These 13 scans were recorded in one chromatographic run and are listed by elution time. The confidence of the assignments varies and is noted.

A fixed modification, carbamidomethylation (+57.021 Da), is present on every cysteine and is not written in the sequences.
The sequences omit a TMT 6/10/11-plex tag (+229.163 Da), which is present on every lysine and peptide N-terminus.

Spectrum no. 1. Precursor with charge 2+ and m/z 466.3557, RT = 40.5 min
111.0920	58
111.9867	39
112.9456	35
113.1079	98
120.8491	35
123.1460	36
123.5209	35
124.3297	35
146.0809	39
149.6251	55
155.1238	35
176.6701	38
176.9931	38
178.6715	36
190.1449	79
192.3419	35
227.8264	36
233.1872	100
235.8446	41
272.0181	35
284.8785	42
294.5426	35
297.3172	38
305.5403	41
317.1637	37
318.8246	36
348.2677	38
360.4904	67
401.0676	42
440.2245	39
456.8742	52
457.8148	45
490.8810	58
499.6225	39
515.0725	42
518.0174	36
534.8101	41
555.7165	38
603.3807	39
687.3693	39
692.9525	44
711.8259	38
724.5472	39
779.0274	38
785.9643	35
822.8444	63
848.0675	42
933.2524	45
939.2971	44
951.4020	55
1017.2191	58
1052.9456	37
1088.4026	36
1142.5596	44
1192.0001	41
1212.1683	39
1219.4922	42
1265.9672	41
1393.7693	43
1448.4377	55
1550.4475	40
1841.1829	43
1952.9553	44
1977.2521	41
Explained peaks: -
Top candidate: no peptide assigned

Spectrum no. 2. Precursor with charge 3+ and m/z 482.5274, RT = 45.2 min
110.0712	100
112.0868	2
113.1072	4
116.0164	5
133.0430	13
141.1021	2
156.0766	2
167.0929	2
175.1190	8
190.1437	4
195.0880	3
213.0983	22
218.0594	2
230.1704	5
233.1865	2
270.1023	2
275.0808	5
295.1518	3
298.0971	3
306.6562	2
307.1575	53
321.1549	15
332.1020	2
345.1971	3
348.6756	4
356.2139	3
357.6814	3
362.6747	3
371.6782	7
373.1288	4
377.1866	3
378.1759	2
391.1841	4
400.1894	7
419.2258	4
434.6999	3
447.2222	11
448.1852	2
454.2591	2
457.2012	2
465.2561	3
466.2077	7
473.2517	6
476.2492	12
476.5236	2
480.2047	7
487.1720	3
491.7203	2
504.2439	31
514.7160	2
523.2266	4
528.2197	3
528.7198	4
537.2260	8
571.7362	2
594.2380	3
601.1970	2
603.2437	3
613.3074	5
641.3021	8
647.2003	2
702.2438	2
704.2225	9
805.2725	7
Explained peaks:
213.10,y2
373.13,y3
487.17,y4
647.20,y5
704.22,y6
805.27,y7
447.22,b2
504.24,b3
641.30,b4
321.15,b4(2+)
371.68,b5(2+)
400.19,b6(2+)
480.20,b7(2+)
537.23,b8(2+)
195.09,y2-H2O
362.67,b5-H2O(2+)
391.18,b6-H2O(2+)
528.22,b8-H2O(2+)
419.23,a2
476.25,a3
613.31,a4
476.52,precursor-H2O(3+)
218.06,internal CG
270.10,internal CH-CO
275.08,internal CN
298.10,internal CH
332.10,internal GCN
110.07,immonium H
133.04,immonium C(cam)
230.17,intact tag
528.72,b8-H2O(2+) iso1
Top candidate: GCGHTGCNCHG (confidence 95%)

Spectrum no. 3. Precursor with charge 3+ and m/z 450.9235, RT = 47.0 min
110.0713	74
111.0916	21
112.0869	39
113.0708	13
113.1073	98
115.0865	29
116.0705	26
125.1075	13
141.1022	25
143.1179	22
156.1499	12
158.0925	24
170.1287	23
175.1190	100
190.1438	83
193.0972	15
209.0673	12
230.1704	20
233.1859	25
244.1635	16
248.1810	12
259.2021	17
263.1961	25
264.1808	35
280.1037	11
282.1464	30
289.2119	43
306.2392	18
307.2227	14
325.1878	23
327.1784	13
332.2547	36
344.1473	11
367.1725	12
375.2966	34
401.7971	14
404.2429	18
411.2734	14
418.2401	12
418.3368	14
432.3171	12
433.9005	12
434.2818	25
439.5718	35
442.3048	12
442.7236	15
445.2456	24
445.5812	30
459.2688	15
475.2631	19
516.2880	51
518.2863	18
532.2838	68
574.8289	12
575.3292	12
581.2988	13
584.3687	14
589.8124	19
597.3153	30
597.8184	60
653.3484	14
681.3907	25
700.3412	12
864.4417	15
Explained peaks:
175.12,y1
459.27,y4
516.29,y5
653.35,y6
327.18,y6(2+)
864.44,y8
244.16,b2(2+)
584.37,b3
418.24,b5(2+)
475.26,b7(2+)
532.28,b8(2+)
158.09,y1-NH3
681.39,b4-NH3
445.25,precursor-NH3(3+)
110.07,immonium H
112.09,immonium R-NH3
230.17,intact tag
445.58,precursor-NH3(3+) iso1
Top candidate: TRPNHGGNLR (confidence 95%)

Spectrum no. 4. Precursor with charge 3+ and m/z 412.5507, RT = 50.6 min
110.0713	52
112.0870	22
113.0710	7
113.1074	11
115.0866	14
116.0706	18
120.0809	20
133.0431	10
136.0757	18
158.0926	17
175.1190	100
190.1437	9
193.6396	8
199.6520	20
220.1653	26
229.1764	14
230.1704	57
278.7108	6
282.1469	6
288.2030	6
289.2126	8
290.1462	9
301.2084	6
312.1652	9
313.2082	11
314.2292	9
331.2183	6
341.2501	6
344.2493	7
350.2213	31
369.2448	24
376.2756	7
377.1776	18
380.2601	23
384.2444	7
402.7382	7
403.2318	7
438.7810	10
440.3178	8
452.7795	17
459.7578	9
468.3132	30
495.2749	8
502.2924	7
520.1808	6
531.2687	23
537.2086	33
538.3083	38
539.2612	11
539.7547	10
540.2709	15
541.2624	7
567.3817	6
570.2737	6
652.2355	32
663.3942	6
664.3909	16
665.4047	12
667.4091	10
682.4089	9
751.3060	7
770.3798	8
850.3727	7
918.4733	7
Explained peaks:
175.12,y1
290.15,y2
377.18,y3
537.21,y4
652.24,y5
751.31,y6
850.37,y7
193.64,b1(2+)
350.22,b4(2+)
531.27,b7(2+)
158.09,y1-NH3
520.18,y4-NH3
468.31,b2-NH3
567.38,b3-NH3
682.41,b4-NH3
112.09,immonium R-NH3
133.04,immonium C(cam)
230.17,intact tag
Top candidate: RVVDCSDR (confidence 98%)

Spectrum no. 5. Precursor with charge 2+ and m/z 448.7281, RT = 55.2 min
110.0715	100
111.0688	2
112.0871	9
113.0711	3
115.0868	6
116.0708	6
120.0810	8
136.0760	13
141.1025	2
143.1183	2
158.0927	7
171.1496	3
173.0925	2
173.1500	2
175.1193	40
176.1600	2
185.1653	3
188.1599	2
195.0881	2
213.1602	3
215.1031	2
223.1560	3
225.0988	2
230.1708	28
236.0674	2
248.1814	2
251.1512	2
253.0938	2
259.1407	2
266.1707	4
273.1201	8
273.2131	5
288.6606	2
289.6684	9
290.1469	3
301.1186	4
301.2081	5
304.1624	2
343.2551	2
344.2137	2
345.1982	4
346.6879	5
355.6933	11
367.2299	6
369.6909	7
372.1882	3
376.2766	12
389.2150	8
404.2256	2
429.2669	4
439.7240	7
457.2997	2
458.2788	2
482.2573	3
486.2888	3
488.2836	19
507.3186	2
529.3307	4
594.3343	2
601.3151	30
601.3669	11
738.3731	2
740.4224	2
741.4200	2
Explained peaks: -
Top candidate: unknown

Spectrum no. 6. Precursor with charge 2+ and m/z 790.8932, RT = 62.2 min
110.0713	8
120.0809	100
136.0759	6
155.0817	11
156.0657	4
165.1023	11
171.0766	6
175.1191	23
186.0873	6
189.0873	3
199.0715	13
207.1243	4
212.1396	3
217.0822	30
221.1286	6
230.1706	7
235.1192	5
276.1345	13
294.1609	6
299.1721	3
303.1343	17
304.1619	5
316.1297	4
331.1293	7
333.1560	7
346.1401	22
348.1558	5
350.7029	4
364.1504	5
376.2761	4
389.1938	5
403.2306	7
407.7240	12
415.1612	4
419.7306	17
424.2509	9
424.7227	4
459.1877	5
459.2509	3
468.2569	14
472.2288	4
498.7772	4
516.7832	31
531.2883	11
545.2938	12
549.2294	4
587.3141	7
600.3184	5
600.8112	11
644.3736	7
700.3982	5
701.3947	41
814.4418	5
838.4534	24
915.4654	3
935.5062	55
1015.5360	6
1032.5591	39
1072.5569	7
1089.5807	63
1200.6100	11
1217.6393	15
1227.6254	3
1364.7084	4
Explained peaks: -
Top candidate: no reliable match

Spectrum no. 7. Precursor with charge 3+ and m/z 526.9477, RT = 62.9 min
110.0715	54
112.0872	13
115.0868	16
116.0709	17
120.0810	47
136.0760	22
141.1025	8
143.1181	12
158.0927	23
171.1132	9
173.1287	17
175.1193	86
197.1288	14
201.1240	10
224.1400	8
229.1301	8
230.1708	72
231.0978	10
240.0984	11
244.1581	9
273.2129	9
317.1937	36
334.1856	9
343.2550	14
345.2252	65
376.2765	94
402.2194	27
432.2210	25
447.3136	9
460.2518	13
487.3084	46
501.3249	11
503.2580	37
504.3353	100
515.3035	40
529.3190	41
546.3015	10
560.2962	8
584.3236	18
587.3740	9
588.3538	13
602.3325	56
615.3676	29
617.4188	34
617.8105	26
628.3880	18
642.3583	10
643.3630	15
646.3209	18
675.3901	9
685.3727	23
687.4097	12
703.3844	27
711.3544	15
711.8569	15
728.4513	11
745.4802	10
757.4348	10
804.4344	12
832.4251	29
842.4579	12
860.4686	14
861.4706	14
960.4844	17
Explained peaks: -
Top candidate: unknown

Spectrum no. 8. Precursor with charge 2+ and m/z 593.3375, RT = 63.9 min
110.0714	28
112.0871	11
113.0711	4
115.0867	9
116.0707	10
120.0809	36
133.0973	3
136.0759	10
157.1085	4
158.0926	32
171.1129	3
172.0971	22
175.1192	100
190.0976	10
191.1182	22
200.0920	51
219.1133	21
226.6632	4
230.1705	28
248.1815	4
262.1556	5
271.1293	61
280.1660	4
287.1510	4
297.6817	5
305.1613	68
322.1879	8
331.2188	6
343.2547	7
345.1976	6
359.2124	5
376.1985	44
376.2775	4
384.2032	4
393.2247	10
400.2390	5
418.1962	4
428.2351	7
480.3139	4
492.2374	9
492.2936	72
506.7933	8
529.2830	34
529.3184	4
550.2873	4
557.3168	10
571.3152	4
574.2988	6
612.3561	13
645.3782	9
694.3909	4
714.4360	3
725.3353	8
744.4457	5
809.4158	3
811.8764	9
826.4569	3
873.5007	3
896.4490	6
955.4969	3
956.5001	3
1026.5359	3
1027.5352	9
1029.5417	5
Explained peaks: -
Top candidate: unassigned

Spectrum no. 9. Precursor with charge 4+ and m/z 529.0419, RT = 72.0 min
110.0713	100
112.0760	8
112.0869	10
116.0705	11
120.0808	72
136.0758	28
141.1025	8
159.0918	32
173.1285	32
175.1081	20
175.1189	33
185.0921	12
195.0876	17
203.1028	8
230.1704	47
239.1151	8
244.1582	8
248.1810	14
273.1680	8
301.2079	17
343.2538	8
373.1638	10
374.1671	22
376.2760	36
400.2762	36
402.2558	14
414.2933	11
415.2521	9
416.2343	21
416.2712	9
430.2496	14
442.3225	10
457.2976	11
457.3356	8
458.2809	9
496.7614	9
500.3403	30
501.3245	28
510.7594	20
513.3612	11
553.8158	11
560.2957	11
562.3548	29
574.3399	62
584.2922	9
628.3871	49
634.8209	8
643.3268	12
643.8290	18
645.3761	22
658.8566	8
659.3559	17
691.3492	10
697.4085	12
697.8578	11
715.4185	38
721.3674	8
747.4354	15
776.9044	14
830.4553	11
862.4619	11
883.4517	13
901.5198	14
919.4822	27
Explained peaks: -
Top candidate: unknown

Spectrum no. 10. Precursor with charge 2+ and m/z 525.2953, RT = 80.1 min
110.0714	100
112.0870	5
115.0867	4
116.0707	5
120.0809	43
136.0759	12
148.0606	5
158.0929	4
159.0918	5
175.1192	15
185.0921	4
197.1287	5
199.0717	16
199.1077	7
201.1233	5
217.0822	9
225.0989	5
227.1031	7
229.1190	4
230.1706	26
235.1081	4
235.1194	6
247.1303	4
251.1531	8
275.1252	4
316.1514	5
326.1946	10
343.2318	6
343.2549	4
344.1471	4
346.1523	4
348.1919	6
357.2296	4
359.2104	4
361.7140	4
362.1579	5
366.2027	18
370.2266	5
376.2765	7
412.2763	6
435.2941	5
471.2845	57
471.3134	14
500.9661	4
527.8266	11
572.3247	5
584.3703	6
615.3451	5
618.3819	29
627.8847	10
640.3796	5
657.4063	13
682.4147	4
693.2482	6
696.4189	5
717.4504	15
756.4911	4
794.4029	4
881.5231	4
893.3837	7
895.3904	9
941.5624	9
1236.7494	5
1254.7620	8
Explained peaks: -
Top candidate: no peptide assigned

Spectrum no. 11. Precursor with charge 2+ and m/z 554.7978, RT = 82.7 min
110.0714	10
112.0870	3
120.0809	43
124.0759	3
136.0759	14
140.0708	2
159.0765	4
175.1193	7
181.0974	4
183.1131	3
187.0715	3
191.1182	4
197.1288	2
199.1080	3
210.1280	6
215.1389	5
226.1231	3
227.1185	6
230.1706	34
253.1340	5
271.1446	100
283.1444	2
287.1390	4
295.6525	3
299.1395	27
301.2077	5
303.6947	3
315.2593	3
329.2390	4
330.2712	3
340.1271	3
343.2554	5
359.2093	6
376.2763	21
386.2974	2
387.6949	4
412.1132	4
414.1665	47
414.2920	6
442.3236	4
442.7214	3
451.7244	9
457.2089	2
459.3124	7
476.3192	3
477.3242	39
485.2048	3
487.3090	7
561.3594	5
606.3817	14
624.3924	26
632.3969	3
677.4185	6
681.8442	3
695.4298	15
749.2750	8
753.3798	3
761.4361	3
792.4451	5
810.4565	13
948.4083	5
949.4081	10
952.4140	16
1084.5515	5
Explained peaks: -
Top candidate: no confident match

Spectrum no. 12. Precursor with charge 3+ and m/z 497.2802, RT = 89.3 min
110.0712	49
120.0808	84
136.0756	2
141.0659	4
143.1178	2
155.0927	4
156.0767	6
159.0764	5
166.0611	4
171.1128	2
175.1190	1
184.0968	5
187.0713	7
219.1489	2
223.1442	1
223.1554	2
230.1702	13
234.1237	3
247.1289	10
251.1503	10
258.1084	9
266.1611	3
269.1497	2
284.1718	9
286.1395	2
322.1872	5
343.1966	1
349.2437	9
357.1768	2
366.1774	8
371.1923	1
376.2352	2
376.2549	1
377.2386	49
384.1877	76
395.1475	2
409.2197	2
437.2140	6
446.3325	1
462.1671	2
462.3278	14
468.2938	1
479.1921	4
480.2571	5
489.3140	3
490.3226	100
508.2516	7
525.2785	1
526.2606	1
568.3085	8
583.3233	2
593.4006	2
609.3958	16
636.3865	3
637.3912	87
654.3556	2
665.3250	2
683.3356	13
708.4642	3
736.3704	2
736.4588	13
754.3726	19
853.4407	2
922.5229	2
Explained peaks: -
Top candidate: no reliable match

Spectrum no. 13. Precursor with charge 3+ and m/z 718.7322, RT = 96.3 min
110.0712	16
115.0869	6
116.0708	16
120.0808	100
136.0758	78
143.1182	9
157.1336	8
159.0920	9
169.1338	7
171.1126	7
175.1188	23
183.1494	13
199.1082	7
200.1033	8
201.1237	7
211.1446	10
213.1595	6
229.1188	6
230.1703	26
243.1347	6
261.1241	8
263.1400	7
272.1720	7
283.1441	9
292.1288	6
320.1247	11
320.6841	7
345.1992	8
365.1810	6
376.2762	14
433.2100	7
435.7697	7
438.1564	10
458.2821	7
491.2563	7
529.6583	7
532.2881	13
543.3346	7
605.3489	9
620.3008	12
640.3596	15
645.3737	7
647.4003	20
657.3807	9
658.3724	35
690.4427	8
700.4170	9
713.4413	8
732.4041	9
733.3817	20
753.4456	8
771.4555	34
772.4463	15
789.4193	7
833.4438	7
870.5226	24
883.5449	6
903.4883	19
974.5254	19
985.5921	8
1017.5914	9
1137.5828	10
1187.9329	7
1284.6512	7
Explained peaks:
175.12,y1
491.26,y5
620.30,y6
733.38,y7
903.49,y9
974.53,y10
1137.58,y11
1284.65,y12
658.37,b5
771.46,b6
870.52,b7
1017.59,b8
640.36,b5-H2O
753.45,b6-H2O
143.12,internal GI-CO
171.11,internal GI
200.10,internal QA
201.12,internal SL
213.16,internal LV
243.13,internal LE
292.13,internal YAG
120.08,immonium F
136.08,immonium Y
230.17,intact tag
772.45,b6 iso1
Top candidate: AQAASLVFYAGILESATGR (confidence 98%)

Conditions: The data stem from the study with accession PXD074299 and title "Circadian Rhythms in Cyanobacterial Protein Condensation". Sample origin: Synechococcus elongatus PCC 7942 = FACHB-805. Pellet and supernatant proteins chloroform-methanol extracted, trypsin digested, TMT labelled and fractionated; nano C18 Reprosil column, 180 min ACN gradient, Orbitrap Fusion Lumos DDA top20 HCD. Sample conditions: strain: PCC 7942; time: dawn; extract: soluble supernatant fraction. Protease used: trypsin. The fragmentation method was HCD, and the measurements were made on Orbitrap Fusion Lumos.